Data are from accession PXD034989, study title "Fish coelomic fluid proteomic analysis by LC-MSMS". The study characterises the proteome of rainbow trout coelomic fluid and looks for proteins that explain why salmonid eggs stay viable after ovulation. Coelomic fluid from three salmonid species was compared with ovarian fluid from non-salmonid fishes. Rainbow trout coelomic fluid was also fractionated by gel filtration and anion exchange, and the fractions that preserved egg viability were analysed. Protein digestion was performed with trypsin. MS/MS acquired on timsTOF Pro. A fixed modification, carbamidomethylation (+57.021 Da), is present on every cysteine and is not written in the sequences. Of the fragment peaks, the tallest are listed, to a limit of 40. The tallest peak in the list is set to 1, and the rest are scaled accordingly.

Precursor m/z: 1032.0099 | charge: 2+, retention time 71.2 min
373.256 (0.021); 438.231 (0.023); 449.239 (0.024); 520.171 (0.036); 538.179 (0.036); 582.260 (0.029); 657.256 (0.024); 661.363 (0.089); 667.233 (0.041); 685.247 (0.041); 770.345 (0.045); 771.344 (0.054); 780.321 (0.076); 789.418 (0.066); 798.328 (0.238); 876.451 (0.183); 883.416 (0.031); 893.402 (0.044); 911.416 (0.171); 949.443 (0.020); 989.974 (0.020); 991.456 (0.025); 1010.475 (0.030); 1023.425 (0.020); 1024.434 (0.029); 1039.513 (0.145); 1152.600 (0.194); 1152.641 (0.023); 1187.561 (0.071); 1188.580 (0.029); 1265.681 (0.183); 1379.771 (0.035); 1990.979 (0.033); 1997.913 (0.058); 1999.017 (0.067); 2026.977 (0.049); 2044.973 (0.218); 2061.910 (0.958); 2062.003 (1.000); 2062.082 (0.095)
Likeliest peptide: SESSM[Oxidation]FIIIYSQSSNVVR (confidence 99%)
Modifications: oxidation on M5 | Calculated mass: 2062.0041 Da | Precursor error: +0.6 ppm | Bonds covered: 9 of 17
Fragment assignments: b7 at 798.328, y10 at 1152.600, y11 at 1265.681, y8 at 876.451, b8 at 911.416, y9 at 1039.513, y6 at 661.363, b7-18 at 780.321, b10 at 1187.561, y7 at 789.418, b8-18 at 893.402, b6-18 at 667.233, b6 at 685.247, b5-18 at 520.171, b5 at 538.179, a8 at 883.416, a6 at 657.256, y3 at 373.256